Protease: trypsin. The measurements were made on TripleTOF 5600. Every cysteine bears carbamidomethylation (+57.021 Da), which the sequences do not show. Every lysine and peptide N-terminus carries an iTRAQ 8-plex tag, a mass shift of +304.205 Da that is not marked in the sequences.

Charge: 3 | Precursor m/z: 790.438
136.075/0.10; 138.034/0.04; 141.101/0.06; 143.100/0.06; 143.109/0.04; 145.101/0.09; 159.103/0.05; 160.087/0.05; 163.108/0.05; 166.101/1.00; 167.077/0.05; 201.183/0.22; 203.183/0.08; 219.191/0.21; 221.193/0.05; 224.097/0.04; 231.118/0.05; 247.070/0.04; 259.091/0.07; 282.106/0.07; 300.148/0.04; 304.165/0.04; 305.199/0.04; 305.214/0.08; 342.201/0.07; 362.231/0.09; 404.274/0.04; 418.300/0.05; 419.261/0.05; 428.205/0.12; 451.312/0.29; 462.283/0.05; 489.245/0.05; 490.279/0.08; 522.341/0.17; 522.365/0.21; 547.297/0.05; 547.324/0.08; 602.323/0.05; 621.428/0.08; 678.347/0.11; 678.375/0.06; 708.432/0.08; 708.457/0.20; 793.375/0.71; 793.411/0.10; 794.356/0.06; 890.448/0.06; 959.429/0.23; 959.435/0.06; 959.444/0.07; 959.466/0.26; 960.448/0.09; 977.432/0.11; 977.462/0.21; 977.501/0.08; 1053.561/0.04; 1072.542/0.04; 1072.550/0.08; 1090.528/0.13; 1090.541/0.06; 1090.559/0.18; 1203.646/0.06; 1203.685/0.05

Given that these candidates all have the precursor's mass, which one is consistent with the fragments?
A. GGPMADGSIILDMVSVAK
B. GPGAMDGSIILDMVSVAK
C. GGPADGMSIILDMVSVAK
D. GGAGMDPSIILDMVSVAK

D, sequence GGAGMDPSIILDMVSVAK.

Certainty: almost certain, 99%
Fragment matches: 451.31 is y1, 522.37 is y2, 621.43 is y3, 708.46 is y4, 404.27 is y5++, 362.23 is b1, 419.26 is b2, 547.32 is b4, 678.35 is b5, 793.38 is b6, 890.45 is b7, 977.46 is b8, 1090.56 is b9, 1203.65 is b10, 959.47 is b8-H2O, 1072.54 is b9-H2O, 305.21 is tag ion